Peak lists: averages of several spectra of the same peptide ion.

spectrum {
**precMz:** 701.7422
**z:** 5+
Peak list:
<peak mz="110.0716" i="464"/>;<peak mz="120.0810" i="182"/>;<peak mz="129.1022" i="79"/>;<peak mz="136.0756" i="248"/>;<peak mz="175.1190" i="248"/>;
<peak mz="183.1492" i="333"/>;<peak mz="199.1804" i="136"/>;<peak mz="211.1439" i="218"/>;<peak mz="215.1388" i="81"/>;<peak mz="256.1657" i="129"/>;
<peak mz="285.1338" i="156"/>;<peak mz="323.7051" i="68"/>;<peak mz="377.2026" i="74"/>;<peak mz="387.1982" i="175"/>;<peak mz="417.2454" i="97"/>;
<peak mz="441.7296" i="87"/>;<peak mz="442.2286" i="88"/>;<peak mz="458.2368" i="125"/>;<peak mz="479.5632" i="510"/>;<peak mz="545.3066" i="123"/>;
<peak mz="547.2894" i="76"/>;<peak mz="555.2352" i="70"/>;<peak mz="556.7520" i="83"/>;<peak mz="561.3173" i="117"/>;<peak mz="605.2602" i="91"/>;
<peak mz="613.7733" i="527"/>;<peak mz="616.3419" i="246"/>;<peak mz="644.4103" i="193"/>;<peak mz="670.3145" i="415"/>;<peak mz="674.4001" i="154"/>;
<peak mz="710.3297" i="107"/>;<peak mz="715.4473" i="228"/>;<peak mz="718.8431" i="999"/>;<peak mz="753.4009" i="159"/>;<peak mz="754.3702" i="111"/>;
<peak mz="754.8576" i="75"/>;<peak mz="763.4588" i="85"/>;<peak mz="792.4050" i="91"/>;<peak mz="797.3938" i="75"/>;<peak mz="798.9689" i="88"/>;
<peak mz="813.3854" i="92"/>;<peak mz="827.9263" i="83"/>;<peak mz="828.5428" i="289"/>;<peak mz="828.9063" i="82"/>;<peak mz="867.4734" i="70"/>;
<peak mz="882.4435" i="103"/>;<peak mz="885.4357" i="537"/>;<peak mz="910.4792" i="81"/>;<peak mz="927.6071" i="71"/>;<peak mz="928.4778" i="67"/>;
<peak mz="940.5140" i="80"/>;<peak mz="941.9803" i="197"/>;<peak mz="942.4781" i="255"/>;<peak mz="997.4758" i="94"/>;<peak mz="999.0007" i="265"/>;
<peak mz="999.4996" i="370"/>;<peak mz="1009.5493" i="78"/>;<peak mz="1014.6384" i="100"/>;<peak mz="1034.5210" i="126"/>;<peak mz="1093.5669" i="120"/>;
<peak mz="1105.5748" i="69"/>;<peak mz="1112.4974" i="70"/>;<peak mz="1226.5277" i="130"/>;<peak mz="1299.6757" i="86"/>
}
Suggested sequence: LPVHNIYAEYVHFADLN[Deamidated]APLNDDEHAQLER (prob. 0.95)
Monoisotopic mass: 3503.6746 Da
Bond coverage: 19 of 29
Protein match: Phosphoribosylformylglycinamidine synthase (purL, P15254)
Protein's organism: Escherichia coli
Identified fragments: 110.0716: immonium H, 120.0810: immonium F, 136.0756: immonium Y, 175.1190: y1, 183.1492: a2, 211.1439: b2, 285.1338: int(HF), 377.2026: y6++, 417.2454: y3, 441.7296: y7++, 442.2286: int(AQLE), 545.3066: y4, 555.2352: int(PLNDD), 556.7520: y9++, 561.3173: b5, 605.2602: y10-NH3++, 613.7733: y10++, 616.3419: y5, 670.3145: y11++, 674.4001: b6, 753.4009: y6, 754.3702: y13++, 792.4050: b13++, 827.9263: b14++, 882.4435: y7, 885.4357: b15++, 941.9803: b16++, 942.4781: b16++ iso1, 997.4758: y8, 999.4996: b17++, 1112.4974: y9, 1226.5277: y10, 1299.6757: b11

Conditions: The sample under study is from Escherichia coli. Fragmentation was done with HCD.